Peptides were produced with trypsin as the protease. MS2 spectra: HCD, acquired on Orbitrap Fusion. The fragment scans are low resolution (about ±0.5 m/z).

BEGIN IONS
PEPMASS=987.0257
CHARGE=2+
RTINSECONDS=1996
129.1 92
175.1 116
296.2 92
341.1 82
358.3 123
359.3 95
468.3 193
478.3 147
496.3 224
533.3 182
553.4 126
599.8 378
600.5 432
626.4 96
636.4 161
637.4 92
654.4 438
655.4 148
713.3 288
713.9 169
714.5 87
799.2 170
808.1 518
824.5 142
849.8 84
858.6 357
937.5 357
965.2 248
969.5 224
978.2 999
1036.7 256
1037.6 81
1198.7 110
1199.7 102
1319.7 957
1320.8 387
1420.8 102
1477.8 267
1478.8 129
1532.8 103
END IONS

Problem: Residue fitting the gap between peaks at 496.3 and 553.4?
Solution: The peaks are 57.1 apart, matching glycine (G) with residue mass 57.0.

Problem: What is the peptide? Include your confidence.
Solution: GSITHGTPADVLYKGTISR
Match confidence: confident, 99%

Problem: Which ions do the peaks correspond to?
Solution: 175.1 y1+, 341.1 b4-H2O+, 358.3 y3-NH3+, 359.3 b4+, 468.3 a5+, 478.3 b5-H2O+, 496.3 b5+, 533.3 y5+, 553.4 b6+, 626.4 a7+, 636.4 b7-H2O+, 654.4 b7+, 655.4 b7+ 13C, 799.2 y15-H2O++, 808.1 y15++, 824.5 y7+, 858.6 y16++, 937.5 y8+ or b10+, 978.2 p-H2O++, 1036.7 y9+, 1037.6 y9+ 13C, 1319.7 y12+, 1320.8 y12+ 13C, 1420.8 y13+, 1477.8 y14+, 1478.8 y14+ 13C